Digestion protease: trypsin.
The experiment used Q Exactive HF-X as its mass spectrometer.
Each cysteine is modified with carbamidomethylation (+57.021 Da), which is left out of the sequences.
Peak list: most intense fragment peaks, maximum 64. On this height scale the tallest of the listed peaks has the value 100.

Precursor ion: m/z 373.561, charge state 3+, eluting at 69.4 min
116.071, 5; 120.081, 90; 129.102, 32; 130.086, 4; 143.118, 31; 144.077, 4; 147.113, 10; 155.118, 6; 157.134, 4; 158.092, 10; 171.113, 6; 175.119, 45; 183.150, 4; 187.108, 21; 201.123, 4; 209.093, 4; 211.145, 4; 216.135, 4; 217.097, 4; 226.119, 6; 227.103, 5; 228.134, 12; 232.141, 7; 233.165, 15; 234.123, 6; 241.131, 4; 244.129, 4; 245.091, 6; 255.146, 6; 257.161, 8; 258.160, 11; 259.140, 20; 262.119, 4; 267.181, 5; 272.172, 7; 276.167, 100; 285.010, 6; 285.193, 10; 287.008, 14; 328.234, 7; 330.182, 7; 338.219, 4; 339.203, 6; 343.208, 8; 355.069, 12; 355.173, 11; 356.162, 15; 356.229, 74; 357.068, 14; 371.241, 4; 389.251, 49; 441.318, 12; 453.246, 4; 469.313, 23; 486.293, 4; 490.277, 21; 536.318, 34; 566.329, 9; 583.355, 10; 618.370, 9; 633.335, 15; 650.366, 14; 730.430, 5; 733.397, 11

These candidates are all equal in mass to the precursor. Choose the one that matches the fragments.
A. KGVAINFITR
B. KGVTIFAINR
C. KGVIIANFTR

A, sequence KGVAINFITR. b and y ions with a match: 10 for A, 2 for B and 3 for C.

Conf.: almost certain, 99%
Interpreted peaks: {"immonium F": 120.081, "internal VA-CO": 143.118, "y1-NH3": 158.092, "internal VA": 171.113, "y1": 175.119, "internal IN": 228.134, "internal NF-CO": 234.123, "y2-H2O": 258.160, "y2-NH3": 259.140, "internal NF": 262.119, "b3-H2O": 267.181, "y2": 276.167, "b3": 285.193, "a4": 328.234, "b4-H2O": 338.219, "b4-NH3": 339.203, "b4": 356.229, "y3-H2O": 371.241, "y3": 389.251, "a5": 441.318, "b5": 469.313, "y4": 536.318, "b6-NH3": 566.329, "b6": 583.355, "y5-NH3": 633.335, "y5": 650.366, "b7": 730.430}